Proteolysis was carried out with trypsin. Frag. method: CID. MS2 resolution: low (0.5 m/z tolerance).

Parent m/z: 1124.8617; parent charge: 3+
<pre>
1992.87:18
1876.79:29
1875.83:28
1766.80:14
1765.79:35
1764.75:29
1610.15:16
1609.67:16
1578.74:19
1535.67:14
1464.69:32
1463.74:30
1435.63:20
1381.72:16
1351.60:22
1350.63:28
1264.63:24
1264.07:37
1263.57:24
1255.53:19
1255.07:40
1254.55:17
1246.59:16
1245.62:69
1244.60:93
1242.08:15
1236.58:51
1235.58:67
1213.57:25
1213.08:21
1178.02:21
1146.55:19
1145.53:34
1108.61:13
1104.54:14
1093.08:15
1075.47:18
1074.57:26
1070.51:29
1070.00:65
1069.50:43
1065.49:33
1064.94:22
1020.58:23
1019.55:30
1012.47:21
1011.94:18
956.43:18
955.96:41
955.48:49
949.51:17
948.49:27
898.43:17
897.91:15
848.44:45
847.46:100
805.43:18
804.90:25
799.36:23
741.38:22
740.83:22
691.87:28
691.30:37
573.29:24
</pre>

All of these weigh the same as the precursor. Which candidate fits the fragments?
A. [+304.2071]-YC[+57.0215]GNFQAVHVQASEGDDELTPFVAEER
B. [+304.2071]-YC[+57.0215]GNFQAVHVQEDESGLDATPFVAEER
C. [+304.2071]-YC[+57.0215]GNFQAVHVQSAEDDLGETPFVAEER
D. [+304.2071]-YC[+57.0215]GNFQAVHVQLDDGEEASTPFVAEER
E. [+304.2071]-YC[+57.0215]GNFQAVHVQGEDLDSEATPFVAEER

E fits best.

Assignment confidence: 99%
Assignments: {"573.29": "b_7^2+", "691.30": "b_9^2+", "740.83": "b_10^2+", "799.36": "b_4", "804.90": "b_11^2+", "847.46": "y_7", "848.44": "y_7 iso1", "898.43": "b_13^2+", "948.49": "y_8", "949.51": "y_8 iso1", "955.48": "b_14^2+", "1012.47": "b_15^2+", "1019.55": "y_9", "1020.58": "y_9 iso1", "1064.94": "y_19^2+", "1069.50": "b_16^2+", "1074.57": "b_6", "1075.47": "b_6 iso1", "1145.53": "b_7", "1146.55": "b_7 iso1", "1178.02": "b_18^2+", "1213.08": "b_19^2+", "1235.58": "y_11", "1236.58": "y_11 iso1", "1244.60": "b_8", "1245.62": "b_8 iso1", "1254.55": "b_20-H2O^2+", "1264.07": "b_20^2+", "1350.63": "y_12", "1351.60": "y_12 iso1", "1381.72": "b_9", "1435.63": "b_23^2+", "1463.74": "y_13", "1464.69": "y_13 iso1", "1535.67": "b_25^2+", "1578.74": "y_14", "1764.75": "y_16", "1765.79": "y_16 iso1", "1875.83": "y_17-NH3", "1876.79": "y_17-NH3 iso1"}